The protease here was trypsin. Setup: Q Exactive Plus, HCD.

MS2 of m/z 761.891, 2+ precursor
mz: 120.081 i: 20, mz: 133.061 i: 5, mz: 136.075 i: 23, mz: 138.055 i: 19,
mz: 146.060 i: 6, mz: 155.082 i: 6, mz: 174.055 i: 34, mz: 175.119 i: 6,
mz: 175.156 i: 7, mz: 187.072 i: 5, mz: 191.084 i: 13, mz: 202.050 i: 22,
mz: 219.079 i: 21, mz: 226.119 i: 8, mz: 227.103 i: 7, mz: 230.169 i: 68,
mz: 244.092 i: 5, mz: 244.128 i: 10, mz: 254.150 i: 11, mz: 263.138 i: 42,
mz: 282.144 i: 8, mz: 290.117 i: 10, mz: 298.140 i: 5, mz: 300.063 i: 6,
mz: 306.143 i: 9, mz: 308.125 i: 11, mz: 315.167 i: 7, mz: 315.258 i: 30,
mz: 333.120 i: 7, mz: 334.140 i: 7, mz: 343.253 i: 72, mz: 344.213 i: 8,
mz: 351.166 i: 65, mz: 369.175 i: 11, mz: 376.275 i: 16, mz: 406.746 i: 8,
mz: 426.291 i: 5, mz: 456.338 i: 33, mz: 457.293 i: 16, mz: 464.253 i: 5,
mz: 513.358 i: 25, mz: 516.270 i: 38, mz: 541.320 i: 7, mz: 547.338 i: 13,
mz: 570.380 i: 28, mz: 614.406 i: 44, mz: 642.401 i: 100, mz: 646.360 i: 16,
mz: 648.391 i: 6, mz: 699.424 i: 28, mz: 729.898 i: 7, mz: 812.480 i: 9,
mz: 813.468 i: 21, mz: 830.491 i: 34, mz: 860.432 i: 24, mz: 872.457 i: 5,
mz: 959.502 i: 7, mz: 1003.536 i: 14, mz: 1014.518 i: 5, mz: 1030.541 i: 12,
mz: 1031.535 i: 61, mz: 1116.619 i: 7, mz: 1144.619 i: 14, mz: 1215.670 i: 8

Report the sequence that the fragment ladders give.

A precursor at m/z 761.891 with charge 2+ means a neutral mass of 1521.767 Da.

b ladder as read from the N-terminus, with a proton (1.007) as the base:
b1 344.213: +343.206 = N with the terminal +229.16
b2 457.293: +113.080 = L/I
b3 570.380: +113.087 = L/I
b4 699.424: +129.044 = E
b5 813.468: +114.044 = N
b 1031.535: +218.067 = a gap (could be A + M(+15.99), or M + S, in either order)
b 1144.619: +113.084 = L/I
From the last b ion up to MH+ less water: 360.15 = a gap that this step does not resolve

Sequence with mass gaps: [TMT6plex]-NLLEN<gap 218.067>L<gap 360.15>. Leu and Ile weigh the same, so both are written L.

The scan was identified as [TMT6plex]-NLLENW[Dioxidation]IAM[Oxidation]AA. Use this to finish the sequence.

W[Dioxidation] weighs 218.069, for the gap of 218.067.
AM[Oxidation]AA weighs 360.147, for the gap of 360.15.
Total: 1521.770 Da calculated, 1521.767 Da from the precursor.

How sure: good, 90%
Marked peaks: 230.169 -> intact tag; 244.128 -> y3-CH4SO; 290.117 -> y3-H2O; 308.125 -> y3; 315.167 -> y4-CH4SO; 344.213 -> b1; 457.293 -> b2; 570.380 -> b3; 699.424 -> b4; 813.468 -> b5; 1003.536 -> a6; 1014.518 -> b6-NH3; 1031.535 -> b6; 1116.619 -> a7; 1144.619 -> b7